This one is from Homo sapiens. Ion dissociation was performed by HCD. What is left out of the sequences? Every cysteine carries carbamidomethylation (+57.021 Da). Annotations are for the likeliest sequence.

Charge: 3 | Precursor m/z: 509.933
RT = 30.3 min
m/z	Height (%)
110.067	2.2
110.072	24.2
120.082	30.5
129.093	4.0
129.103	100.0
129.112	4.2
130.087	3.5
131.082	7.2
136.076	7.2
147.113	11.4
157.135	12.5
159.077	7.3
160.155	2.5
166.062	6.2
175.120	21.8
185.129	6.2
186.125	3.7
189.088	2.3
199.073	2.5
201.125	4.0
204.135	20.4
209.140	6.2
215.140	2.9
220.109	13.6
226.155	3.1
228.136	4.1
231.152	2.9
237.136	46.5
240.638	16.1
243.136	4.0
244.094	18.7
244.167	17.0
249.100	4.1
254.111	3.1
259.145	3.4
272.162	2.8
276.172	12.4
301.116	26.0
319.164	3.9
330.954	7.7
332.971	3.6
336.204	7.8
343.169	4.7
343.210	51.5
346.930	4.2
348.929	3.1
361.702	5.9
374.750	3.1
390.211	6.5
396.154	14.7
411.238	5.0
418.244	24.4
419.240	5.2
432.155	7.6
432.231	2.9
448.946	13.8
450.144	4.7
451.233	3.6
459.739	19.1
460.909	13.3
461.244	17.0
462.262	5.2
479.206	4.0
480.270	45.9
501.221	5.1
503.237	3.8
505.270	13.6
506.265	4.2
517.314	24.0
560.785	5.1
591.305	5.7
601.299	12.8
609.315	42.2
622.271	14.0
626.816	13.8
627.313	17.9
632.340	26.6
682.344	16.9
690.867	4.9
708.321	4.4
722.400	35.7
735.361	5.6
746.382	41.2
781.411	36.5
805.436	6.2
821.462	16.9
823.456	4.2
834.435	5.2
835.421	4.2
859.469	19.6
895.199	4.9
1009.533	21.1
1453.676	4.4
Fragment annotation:
mz,ion
175.120,y1
343.210,y3
480.270,y4
240.638,y4²⁺
609.315,y5
722.400,y6
361.702,y6²⁺
821.462,y7
411.238,y7²⁺
1009.533,y9
505.270,y9²⁺
626.816,y11²⁺
690.867,y12²⁺
460.909,y12³⁺
276.172,b2
390.211,b3
462.262,y4-H2O
591.305,y5-H2O
560.785,y10-H2O²⁺
682.344,y12-NH3²⁺
259.145,b2-NH3
451.233,b8-H2O²⁺
301.116,int. NEG
432.155,int. NEGM
110.072,imm(H)
120.082,imm(F)
461.244,y12³⁺+i
627.313,y11²⁺+i
First choice: FKNEGMVLEHPAR (almost certain, 99%)
Modifications: none; Elemental formula: C67H106N20O19S; Calculated monoisotopic mass: 1526.7664 Da; Share of listed intensity explained: 42%; Backbone bonds with an ion: 10 of 12; Source protein: Caspase recruitment domain-containing protein 8 (CARD8, Q9Y2G2); Position in protein: 271-283; Protein's organism: Homo sapiens